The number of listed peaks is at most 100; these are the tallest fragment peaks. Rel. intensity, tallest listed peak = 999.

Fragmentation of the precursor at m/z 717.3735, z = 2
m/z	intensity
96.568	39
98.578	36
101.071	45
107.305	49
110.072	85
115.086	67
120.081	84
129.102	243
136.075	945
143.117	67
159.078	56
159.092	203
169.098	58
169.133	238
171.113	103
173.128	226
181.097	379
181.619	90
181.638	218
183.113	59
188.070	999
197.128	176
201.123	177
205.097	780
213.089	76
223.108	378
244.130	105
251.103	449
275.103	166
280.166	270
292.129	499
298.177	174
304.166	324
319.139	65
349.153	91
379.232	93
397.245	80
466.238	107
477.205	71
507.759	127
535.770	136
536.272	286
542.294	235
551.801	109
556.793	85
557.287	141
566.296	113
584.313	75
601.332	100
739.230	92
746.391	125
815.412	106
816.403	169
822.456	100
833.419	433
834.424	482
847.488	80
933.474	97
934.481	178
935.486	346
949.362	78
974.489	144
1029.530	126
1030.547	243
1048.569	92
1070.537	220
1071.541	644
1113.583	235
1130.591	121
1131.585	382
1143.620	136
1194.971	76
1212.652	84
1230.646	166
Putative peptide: YQGQDKLPVTVW
Match confidence: 99%
Modified residues: none
Elemental formula: C67H100N16O19
Theoretical neutral mass: 1432.7351 Da
Bonds covered: 7 of 11
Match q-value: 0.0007
Observed mass: 1432.732 Da
Ion assignments: 205.097 is y1; 304.166 is y2; 601.332 is y5; 292.129 is b2; 349.153 is b3; 477.205 is b4; 833.419 is b7; 1029.530 is b9; 1130.591 is b10; 275.103 is b2-NH3; 815.412 is b7-H2O; 816.403 is b7-NH3; 556.793 is b10-H2O²⁺; 557.287 is b10-NH3²⁺; 280.166 is PVT-H2O internal; 298.177 is PVT internal; 397.245 is PVTV internal; 101.071 is imm(Q); 136.075 is imm(Y); 159.092 is imm(W)

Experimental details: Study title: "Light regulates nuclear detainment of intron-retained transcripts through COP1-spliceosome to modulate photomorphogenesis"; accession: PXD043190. The sample was taken from Arabidopsis thaliana. Sample conditions: genotype: DCS2 overexpression (YFP tag); treatment: immunoprecipitation bait DCS2 (YFP tag). Proteolysis: trypsin. Instrument: Orbitrap Fusion (fragmentation by HCD).